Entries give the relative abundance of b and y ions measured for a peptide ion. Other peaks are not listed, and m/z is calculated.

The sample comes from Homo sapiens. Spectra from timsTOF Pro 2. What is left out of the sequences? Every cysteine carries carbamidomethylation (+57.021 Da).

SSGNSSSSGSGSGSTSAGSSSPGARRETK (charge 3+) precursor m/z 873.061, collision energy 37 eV
346.1357 543 b4
433.1678 485 b5
520.1998 97 b6
607.2318 524 b7
616.8207 514 y12^2+
652.3393 592 y13^2+
694.2639 407 b8
695.8553 650 y14^2+
789.8951 562 y16^2+
818.4059 999 y17^2+
861.9219 611 y18^2+
890.4326 388 y19^2+
933.9487 553 y20^2+
962.4594 776 y21^2+
982.3708 97 b12
1005.9754 757 y22^2+
1049.4915 446 y23^2+
1093.0074 572 y24^2+
1136.5234 659 y25^2+

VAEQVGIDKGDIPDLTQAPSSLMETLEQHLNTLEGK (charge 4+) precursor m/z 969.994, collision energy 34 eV
428.2140 406 b4
527.2824 437 b5
613.3248 187 b12^2+
697.3879 156 b7
756.3887 437 y13^2+
774.4356 624 y7
775.9067 734 b15^2+
812.4149 523 b8
826.4305 531 b16^2+
878.4509 359 y15^2+
890.4598 780 b17^2+
911.4945 468 y8
925.9783 500 b18^2+
974.5048 445 b19^2+
1014.0093 414 y18^2+
1049.5278 999 y19^2+
1061.5367 585 b21^2+
1112.5582 336 b11
1113.5571 523 y20^2+
1164.0811 226 y21^2+
1225.6423 195 b12
1326.6628 195 y24^2+

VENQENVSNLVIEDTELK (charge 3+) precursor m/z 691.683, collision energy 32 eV
229.1183 148 b2
260.1969 77 y2
343.1612 102 b3
389.2395 142 y3
424.2240 151 y7^2+
471.2198 205 b4
473.7582 102 y8^2+
490.2871 68 y4
530.3002 123 y9^2+
587.3217 78 y10^2+
600.2624 157 b5
605.3141 228 y5
630.8377 84 y11^2+
714.3053 341 b6
734.3567 344 y6
813.3737 192 b7
847.4407 999 y7
865.9440 16 y15^2+
900.4058 80 b8
946.5092 436 y8
987.4868 64 y17^2+
1014.4487 143 b9
1059.5933 145 y9
1127.5327 204 b10
1173.6361 123 y10
1226.6012 67 b11
1260.6682 32 y11

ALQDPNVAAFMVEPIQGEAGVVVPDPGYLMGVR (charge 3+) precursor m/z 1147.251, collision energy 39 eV
462.2493 380 y4
552.7789 999 y10^2+
639.3097 460 b6
651.8474 452 y12^2+
729.8923 587 y14^2+
738.3781 190 b7
738.3967 166 y6
765.4109 500 y15^2+
809.4152 404 b8
858.4429 262 y17^2+
880.4523 349 b9
892.4709 214 y8
922.4722 579 y18^2+
1007.4979 333 y9
1027.5208 476 b10
1027.5406 214 y20^2+
1092.0619 761 y21^2+
1104.5507 404 y10
1158.5612 357 b11
1203.6190 389 y11
1257.6296 246 b12
1280.6505 753 y24^2+
1302.6875 198 y12